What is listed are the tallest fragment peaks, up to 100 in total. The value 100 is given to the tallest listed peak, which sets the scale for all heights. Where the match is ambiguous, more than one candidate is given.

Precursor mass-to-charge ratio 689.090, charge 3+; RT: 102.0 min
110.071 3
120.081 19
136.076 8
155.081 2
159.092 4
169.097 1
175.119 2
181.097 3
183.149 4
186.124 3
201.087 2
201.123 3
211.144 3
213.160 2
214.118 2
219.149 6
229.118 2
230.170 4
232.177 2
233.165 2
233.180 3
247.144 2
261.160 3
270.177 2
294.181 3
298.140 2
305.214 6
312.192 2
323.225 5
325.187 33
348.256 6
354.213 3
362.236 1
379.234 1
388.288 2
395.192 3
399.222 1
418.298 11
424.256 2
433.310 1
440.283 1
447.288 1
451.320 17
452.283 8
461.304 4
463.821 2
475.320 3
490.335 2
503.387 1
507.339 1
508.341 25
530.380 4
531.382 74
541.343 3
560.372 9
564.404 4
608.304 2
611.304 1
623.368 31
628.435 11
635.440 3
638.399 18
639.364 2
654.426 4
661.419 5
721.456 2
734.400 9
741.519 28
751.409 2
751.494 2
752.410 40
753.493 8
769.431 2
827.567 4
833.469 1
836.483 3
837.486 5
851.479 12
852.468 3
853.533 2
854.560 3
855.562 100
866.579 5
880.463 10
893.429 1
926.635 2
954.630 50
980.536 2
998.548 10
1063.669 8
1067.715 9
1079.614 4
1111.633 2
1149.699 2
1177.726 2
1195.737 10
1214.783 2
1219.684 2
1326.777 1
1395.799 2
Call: [+304.2071]-LIPLNVLFVEDGK[+304.2071]
Posterior probability: 0.99
Also possible: none
PTMs: a TMTpro tag on the N-terminus and a TMTpro tag on K13
Matched intensity: 71%
Backbone bonds with an ion: 12 of 12
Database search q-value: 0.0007
Protein match: AP-2 complex subunit beta (Ap2b1, P62944)
Taxon: Rattus norvegicus
Neutral mass: 2064.248 Da
Order not fixed by the main ion series: none
Assignments: imm F = 120.08, internal-IP-CO = 183.15, internal-NV-CO = 186.12, internal-VE-CO = 201.12, internal-IP = 211.14, internal-VL = 213.16, internal-NV = 214.12, internal-FV-CO = 219.15, internal-VE = 229.12, internal-LF-CO = 233.17, internal-FV = 247.14, internal-LF = 261.16, whole tag = 305.21, y3^2+ = 312.19, internal-PLN = 325.19, b1 = 418.30, internal-PLNV = 424.26, y1-H2O = 433.31, y1 = 451.32, a2 = 503.39, y2 = 508.34, b2 = 531.38, y3 = 623.37, b3 = 628.44, y4-H2O = 734.40, b4 = 741.52, y4 = 752.41, a5 = 827.57, y5-H2O = 833.47, y5 = 851.48, b5 = 855.56, a6 = 926.64, b6 = 954.63, y6-H2O = 980.54, y6 = 998.55, b7 = 1067.72, y7 = 1111.63, b8 = 1214.78

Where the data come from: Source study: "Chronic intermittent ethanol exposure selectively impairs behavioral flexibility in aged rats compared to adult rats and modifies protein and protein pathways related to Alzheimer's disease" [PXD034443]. Species sampled: Rattus norvegicus. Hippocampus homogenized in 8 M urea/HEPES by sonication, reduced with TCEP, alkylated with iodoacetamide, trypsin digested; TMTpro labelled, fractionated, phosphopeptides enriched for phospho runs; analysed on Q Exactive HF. Conditions of this sample: material: hippocampus; time: aged (70 weeks old at start); tmt mix: ethanol gavage and water gavage rats; fraction: 21. Protease: trypsin. Recorded on Q Exactive HF.